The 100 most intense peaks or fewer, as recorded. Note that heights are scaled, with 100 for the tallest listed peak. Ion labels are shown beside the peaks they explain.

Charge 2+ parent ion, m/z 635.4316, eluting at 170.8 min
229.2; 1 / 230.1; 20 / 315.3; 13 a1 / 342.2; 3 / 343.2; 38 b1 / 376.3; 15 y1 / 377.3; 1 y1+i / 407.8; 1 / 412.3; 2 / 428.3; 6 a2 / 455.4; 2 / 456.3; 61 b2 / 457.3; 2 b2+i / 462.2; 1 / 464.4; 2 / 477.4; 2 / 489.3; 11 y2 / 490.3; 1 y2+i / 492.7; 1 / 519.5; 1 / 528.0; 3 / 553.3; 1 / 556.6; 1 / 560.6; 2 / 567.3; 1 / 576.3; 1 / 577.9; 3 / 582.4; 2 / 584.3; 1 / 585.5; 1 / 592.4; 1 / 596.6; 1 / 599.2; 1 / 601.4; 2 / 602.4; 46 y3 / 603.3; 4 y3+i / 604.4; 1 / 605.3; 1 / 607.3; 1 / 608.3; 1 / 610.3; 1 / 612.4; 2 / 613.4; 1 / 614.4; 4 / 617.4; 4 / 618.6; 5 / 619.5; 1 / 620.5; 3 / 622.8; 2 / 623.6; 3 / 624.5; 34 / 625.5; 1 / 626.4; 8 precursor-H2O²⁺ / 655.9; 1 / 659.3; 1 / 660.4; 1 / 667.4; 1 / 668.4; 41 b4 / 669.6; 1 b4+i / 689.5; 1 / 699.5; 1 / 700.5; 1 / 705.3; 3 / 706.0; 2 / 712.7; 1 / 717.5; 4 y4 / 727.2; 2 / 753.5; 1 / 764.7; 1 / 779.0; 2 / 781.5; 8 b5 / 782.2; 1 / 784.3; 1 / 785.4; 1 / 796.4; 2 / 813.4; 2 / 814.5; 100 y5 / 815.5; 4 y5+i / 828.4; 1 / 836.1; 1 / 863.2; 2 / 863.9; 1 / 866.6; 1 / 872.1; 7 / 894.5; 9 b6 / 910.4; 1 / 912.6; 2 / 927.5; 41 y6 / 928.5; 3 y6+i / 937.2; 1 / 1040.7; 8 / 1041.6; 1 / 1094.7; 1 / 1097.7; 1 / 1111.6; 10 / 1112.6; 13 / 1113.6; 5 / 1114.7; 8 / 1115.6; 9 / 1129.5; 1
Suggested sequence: [+229.1629]-ILPDILK[+229.1629]
Probability correct: 0.99
Elemental formula: C55[13C]8H110N10[15N]2O14 | Precursor mass error: +1.0 ppm | Intensity explained: 66% | Cleavages seen: 6 of 6 | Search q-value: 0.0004 | Taxon: Homo sapiens | Observed mass: 1268.849 Da | Order not fixed by the main ion series: none

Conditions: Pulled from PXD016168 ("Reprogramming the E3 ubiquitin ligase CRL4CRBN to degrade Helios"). Biological source: Homo sapiens. Conditions of this sample: run type: fraction series; strain: Jurkat; material: cells; health: T-cell acute lymphoblastic leukemia cell line; time: 4 hours; tmt channels: vehicle (DMSO) x3, ALV1 1 µM, ALV2 1 µM; fraction: 1. The peptides result from digestion with trypsin. Acquired on Orbitrap Fusion Lumos with CID. Fragment tolerance: 0.5 m/z.